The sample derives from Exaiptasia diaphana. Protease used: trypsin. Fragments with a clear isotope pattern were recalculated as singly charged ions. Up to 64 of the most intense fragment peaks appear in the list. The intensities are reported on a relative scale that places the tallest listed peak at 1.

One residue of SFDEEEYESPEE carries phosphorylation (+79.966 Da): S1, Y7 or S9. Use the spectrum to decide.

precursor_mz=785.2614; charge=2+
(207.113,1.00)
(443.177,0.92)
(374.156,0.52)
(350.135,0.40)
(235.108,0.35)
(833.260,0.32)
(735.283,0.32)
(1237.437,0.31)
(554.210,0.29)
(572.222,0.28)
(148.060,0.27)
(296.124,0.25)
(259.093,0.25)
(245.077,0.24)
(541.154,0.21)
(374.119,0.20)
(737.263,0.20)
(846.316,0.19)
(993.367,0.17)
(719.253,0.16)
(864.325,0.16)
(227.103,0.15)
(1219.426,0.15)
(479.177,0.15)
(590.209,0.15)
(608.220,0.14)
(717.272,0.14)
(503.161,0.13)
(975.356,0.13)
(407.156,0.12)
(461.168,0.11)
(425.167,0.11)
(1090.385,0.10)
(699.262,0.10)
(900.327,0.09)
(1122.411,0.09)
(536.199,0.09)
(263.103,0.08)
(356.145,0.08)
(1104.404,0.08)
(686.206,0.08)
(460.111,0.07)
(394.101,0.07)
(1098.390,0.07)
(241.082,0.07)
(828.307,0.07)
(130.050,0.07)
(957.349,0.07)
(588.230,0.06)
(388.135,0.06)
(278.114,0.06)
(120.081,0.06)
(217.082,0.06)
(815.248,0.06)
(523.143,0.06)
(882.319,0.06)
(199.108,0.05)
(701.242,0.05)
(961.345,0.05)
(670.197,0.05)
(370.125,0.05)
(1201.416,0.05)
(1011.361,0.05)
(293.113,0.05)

The answer is S9, corresponding to SFDEEEYES(ph)PEE. On the basis of y4 at 541.154, y5 at 670.197 and b7 at 900.327, the site that fits is S9, not Y7. Modification at S9 explains b2 at 235.108, b3 at 350.135 and y6 at 833.260; modification at S1 does not.

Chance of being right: 0.99
Peak annotations: 120.081 [imm. F], 130.050 [y1-H2O], 148.060 [y1], 199.108 [int. PE-CO], 207.113 [a2], 217.082 [int. DE-CO], 227.103 [int. PE], 235.108 [b2], 245.077 [int. DE], 259.093 [y2-H2O], 263.103 [int. FD], 293.113 [int. EY], 350.135 [b3], 356.145 [y3-H2O], 370.125 [int. EEE-H2O], 374.119 [int. DEE], 374.156 [y3], 388.135 [int. EEE], 394.101 [int. ES(ph)P], 443.177 [y4-H3PO4], 460.111 [int. YES(ph)], 461.168 [b4-H2O], 479.177 [b4], 503.161 [int. DEEE], 523.143 [y4-H2O], 541.154 [y4], 572.222 [y5-H3PO4], 590.209 [b5-H2O], 608.220 [b5], 670.197 [y5], 719.253 [b6-H2O], 735.283 [y6-H3PO4], 737.263 [b6], 815.248 [y6-H2O], 833.260 [y6], 864.325 [y7-H3PO4], 882.319 [b7-H2O], 900.327 [b7], 993.367 [y8-H3PO4], 1011.361 [b8-H2O], 1098.390 [b9-H3PO4], 1122.411 [y9-H3PO4], 1237.437 [y10-H3PO4]